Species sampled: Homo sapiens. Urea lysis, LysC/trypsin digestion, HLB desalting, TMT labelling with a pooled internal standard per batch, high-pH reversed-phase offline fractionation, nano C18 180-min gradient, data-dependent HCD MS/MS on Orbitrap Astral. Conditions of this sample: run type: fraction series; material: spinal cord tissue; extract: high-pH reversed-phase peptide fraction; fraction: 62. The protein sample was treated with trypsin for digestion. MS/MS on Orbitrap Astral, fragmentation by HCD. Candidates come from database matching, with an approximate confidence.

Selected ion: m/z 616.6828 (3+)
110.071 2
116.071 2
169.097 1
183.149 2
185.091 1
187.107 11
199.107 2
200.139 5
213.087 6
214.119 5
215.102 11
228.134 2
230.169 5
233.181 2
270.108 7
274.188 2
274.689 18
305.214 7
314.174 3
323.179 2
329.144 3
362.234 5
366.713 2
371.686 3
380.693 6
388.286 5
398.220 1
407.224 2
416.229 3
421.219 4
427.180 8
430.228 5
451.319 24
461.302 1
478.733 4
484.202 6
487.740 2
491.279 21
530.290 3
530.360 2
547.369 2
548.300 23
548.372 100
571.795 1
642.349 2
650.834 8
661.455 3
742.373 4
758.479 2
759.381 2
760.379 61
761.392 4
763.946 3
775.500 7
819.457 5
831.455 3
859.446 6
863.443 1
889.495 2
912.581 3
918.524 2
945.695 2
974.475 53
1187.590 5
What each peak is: 451.319 = y1; 548.372 = y2; 274.689 = y2++; 661.455 = y3; 775.500 = y4; 362.234 = b1; 491.279 = b2; 548.300 = b3; 760.379 = b5; 859.446 = b6; 974.475 = b7; 1187.590 = b9; 530.360 = y2-H2O; 758.479 = y4-NH3; 530.290 = b3-H2O; 742.373 = b5-H2O; 831.455 = a6; 185.091 = int PD-CO; 187.107 = int DV-CO; 200.139 = int NL-CO; 213.087 = int PD; 214.119 = int VN; 215.102 = int DV; 228.134 = int NL; 270.108 = int GPD; 329.144 = int DVN; 427.180 = int PDVD; 305.214 = cleaved tag
Peptide candidates:
  (tmtpro)-GEGPDVDVNLPK(tmtpro) | very high
Modified residues: a TMTpro tag on the N-terminus and a TMTpro tag on K12 | Matched intensity: 79% | Neutral mass: 1847.027 Da